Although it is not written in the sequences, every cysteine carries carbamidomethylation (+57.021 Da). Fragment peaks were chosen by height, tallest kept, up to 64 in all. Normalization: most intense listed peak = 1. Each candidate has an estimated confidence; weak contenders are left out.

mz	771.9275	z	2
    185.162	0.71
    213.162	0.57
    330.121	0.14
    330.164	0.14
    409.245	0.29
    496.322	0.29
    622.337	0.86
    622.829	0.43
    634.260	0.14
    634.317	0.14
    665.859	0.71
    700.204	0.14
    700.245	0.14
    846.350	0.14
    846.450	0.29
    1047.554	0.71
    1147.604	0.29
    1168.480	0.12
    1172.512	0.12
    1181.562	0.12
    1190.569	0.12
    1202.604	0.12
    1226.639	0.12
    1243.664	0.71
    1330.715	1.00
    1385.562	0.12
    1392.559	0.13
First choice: VISPVSNVNLATNSK (60%); else anything else (40%)
Identified fragments: 1047.554 (y10) | 1243.664 (y12) | 622.337 (y12 2+) | 1330.715 (y13) | 665.859 (y13 2+) | 213.162 (b2) | 496.322 (b5) | 1226.639 (y12-NH3)

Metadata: Sample conditions: organism: Schwanniomyces etchellsii; strain: CECT 11406; material: yeast cells. The peptides come from proteins digested with trypsin. The instrument used was TripleTOF 6600+.